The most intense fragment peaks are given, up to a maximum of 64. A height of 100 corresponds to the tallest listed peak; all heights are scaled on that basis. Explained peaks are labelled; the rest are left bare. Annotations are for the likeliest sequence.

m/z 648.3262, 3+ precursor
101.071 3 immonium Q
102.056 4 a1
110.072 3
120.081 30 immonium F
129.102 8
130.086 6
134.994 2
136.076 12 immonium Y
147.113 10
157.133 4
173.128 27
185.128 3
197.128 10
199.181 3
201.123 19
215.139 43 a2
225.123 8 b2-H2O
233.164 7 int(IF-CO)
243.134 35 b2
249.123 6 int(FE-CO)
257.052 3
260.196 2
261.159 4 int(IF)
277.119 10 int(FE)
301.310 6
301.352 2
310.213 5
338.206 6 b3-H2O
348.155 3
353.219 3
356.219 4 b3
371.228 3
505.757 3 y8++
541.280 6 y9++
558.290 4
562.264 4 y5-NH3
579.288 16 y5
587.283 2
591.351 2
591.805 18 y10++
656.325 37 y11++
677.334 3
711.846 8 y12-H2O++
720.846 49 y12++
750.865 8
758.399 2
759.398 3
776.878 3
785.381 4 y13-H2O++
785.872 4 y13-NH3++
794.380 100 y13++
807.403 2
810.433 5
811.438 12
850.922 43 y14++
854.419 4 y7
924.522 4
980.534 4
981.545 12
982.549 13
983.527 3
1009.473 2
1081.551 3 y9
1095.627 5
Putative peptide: ELIFEETARFQPGYRS [secure, 99%]
Calculated monoisotopic mass: 1941.9585 Da | Precursor mass error: -0.9 ppm | Intensity explained: 69% | Observed mass: 1941.957 Da

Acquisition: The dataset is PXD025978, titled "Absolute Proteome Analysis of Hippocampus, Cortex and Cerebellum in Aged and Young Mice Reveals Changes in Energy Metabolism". This sample is of Mus musculus origin. Experimental condition: strain: C57BL/10J; extract: SDS lysate, MED FASP LysC and trypsin digest. Cleavage enzyme: trypsin. MS2 spectra: HCD, acquired on Q Exactive HF.